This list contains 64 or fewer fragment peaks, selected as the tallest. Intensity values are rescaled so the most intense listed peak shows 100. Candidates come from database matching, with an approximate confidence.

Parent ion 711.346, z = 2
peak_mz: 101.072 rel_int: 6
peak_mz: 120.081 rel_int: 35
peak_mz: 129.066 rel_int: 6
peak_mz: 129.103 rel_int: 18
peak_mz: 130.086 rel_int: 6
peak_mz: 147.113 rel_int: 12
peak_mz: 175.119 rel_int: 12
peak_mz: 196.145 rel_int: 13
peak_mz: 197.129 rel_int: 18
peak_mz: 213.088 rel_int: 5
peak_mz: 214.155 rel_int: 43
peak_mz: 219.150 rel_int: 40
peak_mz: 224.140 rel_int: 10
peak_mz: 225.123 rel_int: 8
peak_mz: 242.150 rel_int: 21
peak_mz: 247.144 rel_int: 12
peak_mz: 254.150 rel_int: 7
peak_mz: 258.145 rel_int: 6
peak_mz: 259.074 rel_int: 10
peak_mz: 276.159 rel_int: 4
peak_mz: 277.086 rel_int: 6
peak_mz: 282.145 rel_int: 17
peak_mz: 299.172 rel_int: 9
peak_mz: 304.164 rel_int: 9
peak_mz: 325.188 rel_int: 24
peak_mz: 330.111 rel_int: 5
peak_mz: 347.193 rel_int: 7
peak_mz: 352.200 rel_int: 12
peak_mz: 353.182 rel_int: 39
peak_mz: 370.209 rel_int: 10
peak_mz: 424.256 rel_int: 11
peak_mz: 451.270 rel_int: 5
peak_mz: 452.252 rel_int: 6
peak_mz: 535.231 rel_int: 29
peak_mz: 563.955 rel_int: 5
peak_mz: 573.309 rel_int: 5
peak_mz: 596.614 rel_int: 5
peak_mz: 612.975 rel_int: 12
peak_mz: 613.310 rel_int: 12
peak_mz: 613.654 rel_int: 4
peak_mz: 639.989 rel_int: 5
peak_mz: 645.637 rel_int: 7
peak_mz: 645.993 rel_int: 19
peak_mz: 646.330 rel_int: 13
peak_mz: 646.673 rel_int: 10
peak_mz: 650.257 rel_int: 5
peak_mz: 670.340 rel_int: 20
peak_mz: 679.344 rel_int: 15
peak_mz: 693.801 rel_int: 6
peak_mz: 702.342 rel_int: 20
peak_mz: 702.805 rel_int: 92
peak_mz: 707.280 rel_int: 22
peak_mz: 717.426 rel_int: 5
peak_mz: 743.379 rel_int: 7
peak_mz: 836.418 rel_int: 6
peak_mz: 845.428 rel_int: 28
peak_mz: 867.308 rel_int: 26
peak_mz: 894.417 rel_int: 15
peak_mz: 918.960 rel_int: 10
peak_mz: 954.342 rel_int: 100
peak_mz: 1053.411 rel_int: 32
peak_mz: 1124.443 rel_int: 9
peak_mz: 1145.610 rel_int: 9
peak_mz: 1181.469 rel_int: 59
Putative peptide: EM[Oxidation]AEEVKEIAEK
Certainty: very likely, 90%
Modifications: oxidation on M2
Molecular formula: C59H100N14O24S
Calculated monoisotopic mass: 1420.6756 Da
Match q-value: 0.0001
Taxon: Ectocarpus siliculosus
Observed mass: 1420.677 Da
Order not fixed by the main ion series: E1-M2, A3-V6, K7-I9
Ion assignments:
- 129.103: y1-H2O
- 130.086: y1-NH3
- 147.113: y1
- 213.088: b2-CH4SO
- 258.145: y2-H2O
- 259.074: b2-H2O
- 276.159: y2
- 277.086: b2
- 330.111: b3-H2O
- 347.193: y3
- 573.309: y10++
- 679.344: p-CH4SO++
- 702.342: p-H2O++
- 717.426: y6
- 1145.610: y10

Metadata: The biological material was derived from Ectocarpus siliculosus. Sample conditions: strain: Ec32; material: histones from isolated nuclei; extract: acid-extracted histones, SDS-PAGE gel band, protease digest. The enzyme used for digestion was trypsin. Data were collected with HCD fragmentation on Q Exactive HF-X.